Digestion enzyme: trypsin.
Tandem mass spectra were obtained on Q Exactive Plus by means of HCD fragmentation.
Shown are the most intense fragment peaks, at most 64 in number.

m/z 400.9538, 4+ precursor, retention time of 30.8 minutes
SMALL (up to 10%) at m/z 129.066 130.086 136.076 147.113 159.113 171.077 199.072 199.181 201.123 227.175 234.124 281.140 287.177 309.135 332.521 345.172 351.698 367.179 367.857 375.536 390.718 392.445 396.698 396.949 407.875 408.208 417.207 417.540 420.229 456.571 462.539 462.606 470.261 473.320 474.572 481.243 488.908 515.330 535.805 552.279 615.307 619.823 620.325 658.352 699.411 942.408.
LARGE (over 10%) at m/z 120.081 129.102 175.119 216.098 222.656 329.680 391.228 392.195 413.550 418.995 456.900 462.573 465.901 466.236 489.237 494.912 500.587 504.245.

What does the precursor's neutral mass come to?
In daltons, 1599.786, from (m/z − 1.00728) × 4.

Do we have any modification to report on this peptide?
None.

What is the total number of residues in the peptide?
It contains 12 residues.

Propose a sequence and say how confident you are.
  TNFNERHEEIRR, 99%

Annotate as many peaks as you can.
120.081  Imm-F
175.119  y(1)+
199.072  b(2)-NH3+
216.098  b(2)+
222.656  y(3)++
287.177  y(4)++
332.521  y(7)+++
351.698  y(5)++
375.536  y(8)+++
396.698  precursor-NH3++++
396.949  precursor-NH3++++ M+1
413.550  y(9)+++
420.229  y(6)++
462.573  y(10)+++
500.587  y(11)+++
619.823  y(9)++
620.325  y(9)++ M+1

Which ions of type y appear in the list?
y1, y3, y4, y5, y6, y7, y8, y9, y10 and y11.

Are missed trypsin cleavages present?
Yes, 2; the enzyme did not cut after R6 and R11.

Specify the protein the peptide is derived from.
Large ribosomal subunit protein eL8 (RpL7A, P46223), residues 229 to 240.